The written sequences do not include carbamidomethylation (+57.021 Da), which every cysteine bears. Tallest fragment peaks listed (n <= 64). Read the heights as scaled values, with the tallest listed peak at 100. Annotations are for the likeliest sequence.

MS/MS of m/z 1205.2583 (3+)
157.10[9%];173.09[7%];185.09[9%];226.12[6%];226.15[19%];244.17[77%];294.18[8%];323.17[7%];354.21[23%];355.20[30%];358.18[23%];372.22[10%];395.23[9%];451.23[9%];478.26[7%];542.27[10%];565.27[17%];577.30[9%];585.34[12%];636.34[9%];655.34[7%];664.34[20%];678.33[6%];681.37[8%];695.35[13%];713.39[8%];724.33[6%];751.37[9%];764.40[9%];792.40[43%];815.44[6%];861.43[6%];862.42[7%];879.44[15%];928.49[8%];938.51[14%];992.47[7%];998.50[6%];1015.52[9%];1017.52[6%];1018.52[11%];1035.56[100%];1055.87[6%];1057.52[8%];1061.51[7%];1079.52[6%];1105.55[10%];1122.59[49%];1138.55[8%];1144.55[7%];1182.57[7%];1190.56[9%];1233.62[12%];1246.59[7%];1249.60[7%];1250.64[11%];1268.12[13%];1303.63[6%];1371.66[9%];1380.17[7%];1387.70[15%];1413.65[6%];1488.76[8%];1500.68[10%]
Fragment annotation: 244.17: y2, 372.22: y3, 585.34: y5, 713.39: y6, 938.51: y8, 1035.56: y9, 1122.59: y10, 1387.70: y12, 1488.76: y13, 1268.12: y22^2, 1380.17: y24^2, 1079.52: b10, 1246.59: b22^2, 226.15: y2-H2O, 354.21: y3-H2O, 355.20: y3-NH3, 1233.62: y11-NH3, 1371.66: y24-NH3^2, 577.30: b6-H2O, 724.33: b7-H2O, 928.49: b9-CH4SO, 1015.52: b10-CH4SO, 1061.51: b10-H2O, 173.09: a2, 157.10: internal PS-CO, 185.09: internal PS, 226.12: internal PQ, 323.17: internal PPQ, 358.18: internal PLM[Oxidation], 395.23: internal PSPL, 451.23: internal PPQQ, 542.27: internal PSPLM[Oxidation], 565.27: internal PPQQN, 664.34: internal PPQQNV, 695.35: internal PLM[Oxidation]IHS
Rank 1: EAPSPLM[Oxidation]IHSPQMSQFQSLTHQSPPQQNVQPK (0.90)
Modified residues: oxidation on M7 | Elemental formula: C156H245N45O50S2 | Calculated monoisotopic mass: 3612.7453 Da | Cleavages seen: 11 of 31 | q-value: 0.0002 | Organism: Homo sapiens | Measured neutral mass: 3612.753 Da | Residues whose order the peaks leave open: E1-I8, H9-S10, P11-L19, H21-Q22, P25-Q26, N28-V29, P31-K32

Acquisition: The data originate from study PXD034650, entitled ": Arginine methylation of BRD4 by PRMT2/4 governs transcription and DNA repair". Species sampled: Homo sapiens. Sample details: strain: HEK293T; material: Myc-BRD4 immunoprecipitate gel band; genotype: overexpression of Myc-BRD4. Proteolytic enzyme: trypsin. Instrument: Orbitrap Fusion Lumos; fragmentation: HCD.